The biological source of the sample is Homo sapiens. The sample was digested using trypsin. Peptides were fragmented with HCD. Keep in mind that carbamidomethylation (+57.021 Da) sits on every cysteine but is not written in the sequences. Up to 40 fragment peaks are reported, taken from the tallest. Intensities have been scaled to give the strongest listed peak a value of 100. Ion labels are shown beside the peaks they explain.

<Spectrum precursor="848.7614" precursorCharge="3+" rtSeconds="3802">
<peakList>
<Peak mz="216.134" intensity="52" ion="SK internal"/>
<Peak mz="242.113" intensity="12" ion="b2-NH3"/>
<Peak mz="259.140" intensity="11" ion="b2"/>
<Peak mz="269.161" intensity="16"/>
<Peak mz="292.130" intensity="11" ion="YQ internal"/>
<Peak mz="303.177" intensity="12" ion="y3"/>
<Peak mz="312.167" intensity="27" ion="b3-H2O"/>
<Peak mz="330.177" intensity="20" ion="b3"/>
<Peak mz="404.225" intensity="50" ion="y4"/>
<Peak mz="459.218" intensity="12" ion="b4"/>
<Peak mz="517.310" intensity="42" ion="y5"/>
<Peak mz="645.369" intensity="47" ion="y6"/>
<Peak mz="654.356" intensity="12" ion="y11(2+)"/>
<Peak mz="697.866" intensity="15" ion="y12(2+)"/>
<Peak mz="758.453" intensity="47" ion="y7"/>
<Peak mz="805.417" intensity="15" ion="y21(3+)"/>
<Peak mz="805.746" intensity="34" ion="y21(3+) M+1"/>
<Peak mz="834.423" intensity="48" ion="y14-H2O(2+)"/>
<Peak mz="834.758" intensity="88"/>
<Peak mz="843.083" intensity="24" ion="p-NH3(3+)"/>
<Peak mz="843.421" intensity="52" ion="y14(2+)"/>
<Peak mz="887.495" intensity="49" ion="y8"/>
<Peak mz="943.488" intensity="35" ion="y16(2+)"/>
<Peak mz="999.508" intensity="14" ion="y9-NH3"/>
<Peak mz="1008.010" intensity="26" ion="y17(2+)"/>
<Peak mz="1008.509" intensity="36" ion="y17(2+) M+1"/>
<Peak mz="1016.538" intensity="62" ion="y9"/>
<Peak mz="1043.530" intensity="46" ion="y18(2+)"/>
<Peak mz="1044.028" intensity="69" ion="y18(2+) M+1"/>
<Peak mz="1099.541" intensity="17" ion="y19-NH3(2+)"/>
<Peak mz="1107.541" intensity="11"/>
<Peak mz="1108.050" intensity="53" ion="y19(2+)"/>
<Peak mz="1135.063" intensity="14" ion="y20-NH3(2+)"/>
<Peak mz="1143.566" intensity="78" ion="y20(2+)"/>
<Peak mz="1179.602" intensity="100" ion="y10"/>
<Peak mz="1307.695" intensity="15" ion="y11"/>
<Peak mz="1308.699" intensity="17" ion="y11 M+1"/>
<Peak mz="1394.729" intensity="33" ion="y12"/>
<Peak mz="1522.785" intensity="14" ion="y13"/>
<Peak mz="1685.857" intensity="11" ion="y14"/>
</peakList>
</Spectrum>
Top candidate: [Carbamyl]-SKAEAESLYQSKYEELQITAGR, probability 0.98
Modifications: carbamylation on the N-terminus; Molecular formula: C109H174N30O40; Calculated monoisotopic mass: 2543.2504 Da; Error: +4.7 ppm; Explained intensity: 91%; Bond coverage: 18 of 21; Species: Homo sapiens; Residues the ladder does not order: S7-L8, A20-R22